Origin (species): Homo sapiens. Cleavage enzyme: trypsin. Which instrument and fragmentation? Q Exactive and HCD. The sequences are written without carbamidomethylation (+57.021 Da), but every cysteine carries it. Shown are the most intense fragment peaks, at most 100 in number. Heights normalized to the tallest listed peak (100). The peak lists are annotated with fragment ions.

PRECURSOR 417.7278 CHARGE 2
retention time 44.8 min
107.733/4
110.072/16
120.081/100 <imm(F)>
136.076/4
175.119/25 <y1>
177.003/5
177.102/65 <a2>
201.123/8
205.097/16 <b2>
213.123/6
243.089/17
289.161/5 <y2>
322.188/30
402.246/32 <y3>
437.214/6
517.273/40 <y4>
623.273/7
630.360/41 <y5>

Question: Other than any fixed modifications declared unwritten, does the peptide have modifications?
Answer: Negative.

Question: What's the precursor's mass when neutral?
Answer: From (m/z − 1.00728) × 2 we get 833.441 Da.

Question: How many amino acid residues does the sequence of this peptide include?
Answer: The peptide has 7 residues.

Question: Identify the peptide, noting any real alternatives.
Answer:
1) GFLDLNR: 0.99

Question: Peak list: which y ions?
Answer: y1, y2, y3, y4 and y5.

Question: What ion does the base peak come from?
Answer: m/z 120.081 is assigned as imm(F), that is, the immonium ion of phenylalanine.